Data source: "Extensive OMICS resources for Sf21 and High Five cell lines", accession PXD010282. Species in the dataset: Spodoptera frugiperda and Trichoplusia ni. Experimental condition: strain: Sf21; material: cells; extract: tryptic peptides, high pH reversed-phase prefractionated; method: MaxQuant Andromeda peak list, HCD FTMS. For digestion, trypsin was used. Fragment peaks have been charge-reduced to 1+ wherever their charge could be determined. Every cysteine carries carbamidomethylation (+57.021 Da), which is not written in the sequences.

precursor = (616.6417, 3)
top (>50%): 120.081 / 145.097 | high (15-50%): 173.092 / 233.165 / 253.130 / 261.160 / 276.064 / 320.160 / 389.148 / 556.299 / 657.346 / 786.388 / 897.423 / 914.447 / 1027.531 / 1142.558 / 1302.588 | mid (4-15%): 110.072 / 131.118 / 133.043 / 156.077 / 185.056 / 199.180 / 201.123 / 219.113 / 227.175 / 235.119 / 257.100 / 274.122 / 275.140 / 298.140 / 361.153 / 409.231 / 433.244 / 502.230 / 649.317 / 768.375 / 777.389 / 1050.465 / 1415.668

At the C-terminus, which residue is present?
The residue is histidine (H).

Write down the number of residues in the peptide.
Length: 15 residues.

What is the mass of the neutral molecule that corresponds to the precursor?
The calculation (m/z − 1.00728) × 3 returns 1846.903 Da.

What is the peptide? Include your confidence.
#1 TAFLLCDIQETFRPH [very strong, 99%]

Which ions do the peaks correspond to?
m/z 110.072: imm(H)
m/z 120.081: imm(F)
m/z 133.043: imm(C(cam))
m/z 145.097: a2
m/z 156.077: y1
m/z 173.092: b2
m/z 199.180: LL-CO internal
m/z 219.113: AF internal
m/z 227.175: LL internal
m/z 233.165: FL-CO internal
m/z 235.119: y2-H2O
m/z 253.130: y2
m/z 261.160: FL internal
m/z 274.122: LC internal
m/z 276.064: CD internal
m/z 320.160: b3
m/z 389.148: LCD internal
m/z 409.231: y3
m/z 433.244: b4
m/z 502.230: LLCD internal
m/z 556.299: y4
m/z 657.346: y5
m/z 768.375: y6-H2O
m/z 786.388: y6
m/z 897.423: y7-NH3
m/z 914.447: y7
m/z 1027.531: y8
m/z 1142.558: y9
m/z 1302.588: y10
m/z 1415.668: y11